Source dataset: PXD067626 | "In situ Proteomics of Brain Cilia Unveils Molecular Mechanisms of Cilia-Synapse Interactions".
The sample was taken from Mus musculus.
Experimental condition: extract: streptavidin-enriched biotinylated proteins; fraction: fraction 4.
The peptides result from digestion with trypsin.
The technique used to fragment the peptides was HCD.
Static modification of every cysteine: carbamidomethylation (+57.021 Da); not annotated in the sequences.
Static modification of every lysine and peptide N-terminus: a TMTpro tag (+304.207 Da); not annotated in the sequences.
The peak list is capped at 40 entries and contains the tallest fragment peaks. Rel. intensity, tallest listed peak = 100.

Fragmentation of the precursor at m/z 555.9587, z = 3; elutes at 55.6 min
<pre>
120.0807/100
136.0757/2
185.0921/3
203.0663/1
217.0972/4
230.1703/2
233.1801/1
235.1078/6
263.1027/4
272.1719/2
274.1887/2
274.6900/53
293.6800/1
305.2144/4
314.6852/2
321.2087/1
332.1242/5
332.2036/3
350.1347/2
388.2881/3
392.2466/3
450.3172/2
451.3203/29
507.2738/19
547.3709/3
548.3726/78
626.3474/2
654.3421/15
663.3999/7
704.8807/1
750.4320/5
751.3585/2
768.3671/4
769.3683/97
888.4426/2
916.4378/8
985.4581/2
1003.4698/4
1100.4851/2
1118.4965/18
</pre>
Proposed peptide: SDFDFSDPK
Conf.: confident, 99%
Other contenders: -
Share of listed intensity explained: 94% | Backbone bonds with an ion: 8 of 8 | Taxon: Mus musculus
Ions assigned: immonium F 120.0807 | SD internal 203.0663 | FS-H2O internal 217.0972 | FS internal 235.1078 | DF internal 263.1027 | y2++ 274.6900 | tag ion 305.2144 | DFS-H2O internal 332.1242 | y3++ 332.2036 | DFS internal 350.1347 | b1 392.2466 | y1 451.3203 | b2 507.2738 | y2 548.3726 | a3 626.3474 | b3 654.3421 | y3 663.3999 | y4 750.4320 | b4-H2O 751.3585 | b4 769.3683 | a5 888.4426 | b5 916.4378 | b6-H2O 985.4581 | b6 1003.4698 | b7-H2O 1100.4851 | b7 1118.4965